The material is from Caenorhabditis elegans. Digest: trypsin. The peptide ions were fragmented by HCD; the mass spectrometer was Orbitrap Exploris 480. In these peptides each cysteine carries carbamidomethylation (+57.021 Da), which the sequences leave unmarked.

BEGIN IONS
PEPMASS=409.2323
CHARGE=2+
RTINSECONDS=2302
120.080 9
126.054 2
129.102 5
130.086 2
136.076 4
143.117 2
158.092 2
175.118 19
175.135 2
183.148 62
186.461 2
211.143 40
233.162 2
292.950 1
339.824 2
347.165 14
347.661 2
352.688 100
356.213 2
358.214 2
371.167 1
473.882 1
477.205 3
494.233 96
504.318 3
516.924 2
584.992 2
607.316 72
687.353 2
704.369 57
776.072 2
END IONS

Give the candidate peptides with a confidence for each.
IPLFGDR
Match confidence: almost certain, 99%
Lower-ranked matches: none

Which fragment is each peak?
175.118 [y(1)]; 347.165 [y(3)]; 494.233 [y(4)]; 607.316 [y(5)]; 704.369 [y(6)]; 352.688 [y(6)^2+]; 211.143 [b(2)]; 158.092 [y(1)-17]; 477.205 [y(4)-17]; 183.148 [a(2)]; 358.214 [int. PLF]; 120.080 [imm. F]

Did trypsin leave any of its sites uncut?
Missed cleavages: none.

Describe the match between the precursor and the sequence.
Expected m/z 409.2320; deviation +0.8 ppm.

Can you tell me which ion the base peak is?
The ion at m/z 352.688 is y(6)^2+, corresponding to the last 6 residues (PLFGDR), charge 2+.